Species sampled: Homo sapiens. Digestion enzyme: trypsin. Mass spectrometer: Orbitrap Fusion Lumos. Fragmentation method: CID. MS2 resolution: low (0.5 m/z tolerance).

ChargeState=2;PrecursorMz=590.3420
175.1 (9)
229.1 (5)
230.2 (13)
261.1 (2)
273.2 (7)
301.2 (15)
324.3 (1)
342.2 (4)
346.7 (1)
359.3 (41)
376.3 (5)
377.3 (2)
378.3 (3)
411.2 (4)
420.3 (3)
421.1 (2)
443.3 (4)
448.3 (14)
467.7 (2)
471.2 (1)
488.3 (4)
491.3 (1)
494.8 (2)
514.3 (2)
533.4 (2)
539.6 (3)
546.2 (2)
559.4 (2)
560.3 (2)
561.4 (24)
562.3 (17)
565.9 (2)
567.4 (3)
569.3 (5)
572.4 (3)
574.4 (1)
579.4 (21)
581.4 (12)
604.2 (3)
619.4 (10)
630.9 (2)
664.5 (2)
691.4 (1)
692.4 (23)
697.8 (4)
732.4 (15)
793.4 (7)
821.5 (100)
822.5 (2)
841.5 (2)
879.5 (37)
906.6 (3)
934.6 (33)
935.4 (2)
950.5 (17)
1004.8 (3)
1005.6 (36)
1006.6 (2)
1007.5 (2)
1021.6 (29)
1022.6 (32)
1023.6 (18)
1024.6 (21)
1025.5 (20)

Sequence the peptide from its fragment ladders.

The uncharged mass of the precursor at m/z 590.3420 (2+) is 1178.669 Da.

The y ladder begins at 19.018 (water plus a proton) and is read from the C-terminus:
y1 175.1: +156.1 = R
y3 359.3: +184.2 = a gap that could be A + L/I, or P + S
y4 488.3: +129.0 = E
y5 619.4: +131.1 = M
y6 732.4: +113.0 = L/I
y7 879.5: +147.1 = F
The gap from the last y ion to the whole peptide (MH+) is 300.2, which corresponds to A with the terminal +229.16

Here is the b series, read from the N-terminus and starting from a proton (1.007):
b1 301.2: +300.2 = A with the terminal +229.16
b2 448.3: +147.1 = F
b3 561.4: +113.1 = L/I
b4 692.4: +131.0 = M
b5 821.5: +129.1 = E
b6 934.6: +113.1 = L/I
b7 1005.6: +71.0 = A
Difference between MH+ less water and the last b ion: 156.1 = R

The spectrum is assigned to (+229.16)-AFLMELAR, calculated mass 1178.668 Da. These steps cannot tell L from I.

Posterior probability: 99%
Fragment ions:
175.1  y1
229.1  y2-17
273.2  a1
301.2  b1
342.2  y3-17
359.3  y3
420.3  a2
448.3  b2
488.3  y4
533.4  a3
561.4  b3
581.4  precursor-18^2
619.4  y5
692.4  b4
732.4  y6
793.4  a5
821.5  b5
822.5  b5+i
879.5  y7
906.6  a6
934.6  b6
935.4  b6+i
1005.6  b7
1006.6  b7+i